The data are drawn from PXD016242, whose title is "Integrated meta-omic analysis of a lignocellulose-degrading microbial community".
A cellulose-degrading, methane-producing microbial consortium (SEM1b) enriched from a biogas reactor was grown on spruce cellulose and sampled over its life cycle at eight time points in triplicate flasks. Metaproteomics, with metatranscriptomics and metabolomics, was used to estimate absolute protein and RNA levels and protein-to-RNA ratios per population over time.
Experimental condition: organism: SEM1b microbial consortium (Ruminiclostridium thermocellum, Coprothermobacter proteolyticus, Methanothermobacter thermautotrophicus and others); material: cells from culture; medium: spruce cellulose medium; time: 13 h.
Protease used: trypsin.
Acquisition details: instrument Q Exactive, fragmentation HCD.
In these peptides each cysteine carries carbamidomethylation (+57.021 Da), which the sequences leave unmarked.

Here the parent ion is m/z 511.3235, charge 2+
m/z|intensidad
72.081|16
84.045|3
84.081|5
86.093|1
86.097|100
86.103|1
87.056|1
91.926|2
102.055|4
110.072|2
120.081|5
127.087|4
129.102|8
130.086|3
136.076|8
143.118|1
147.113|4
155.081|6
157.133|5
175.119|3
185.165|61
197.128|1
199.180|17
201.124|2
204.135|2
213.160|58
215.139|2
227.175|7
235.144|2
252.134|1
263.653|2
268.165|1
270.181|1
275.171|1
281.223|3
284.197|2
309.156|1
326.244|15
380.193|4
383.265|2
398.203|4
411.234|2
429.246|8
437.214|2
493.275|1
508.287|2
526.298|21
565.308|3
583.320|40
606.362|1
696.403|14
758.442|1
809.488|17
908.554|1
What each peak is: 147.113 y1; 204.135 y2; 275.171 y3; 429.246 y5; 526.298 y6; 263.653 y6++; 583.320 y7; 696.403 y8; 809.488 y9; 908.554 y10; 213.160 b2; 326.244 b3; 129.102 y1-H2O; 130.086 y1-NH3; 185.165 a2; 127.087 internal GP-CO; 155.081 internal GP; 199.180 internal LL-CO; 227.175 internal LL; 252.134 internal GPP; 268.165 internal LGP; 284.197 internal LLG; 309.156 internal GPPG; 380.193 internal PPGAG; 383.265 internal VLLG; 72.081 immonium V; 84.081 immonium K-NH3; 86.097 immonium L/I
Proposed peptide: IVLLGPPGAGK [almost certain]
Modified residues: none
Theoretical neutral mass: 1020.6332 Da
Explained intensity: 87%
Cleavages seen: 9 of 10
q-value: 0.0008
Protein: Adenylate kinase (adk, F4LSV5)
Protein positions: 3-13
Organism: Tepidanaerobacter acetatoxydans
Observed mass: 1020.632 Da
Order not fixed by the main ion series: P7-G8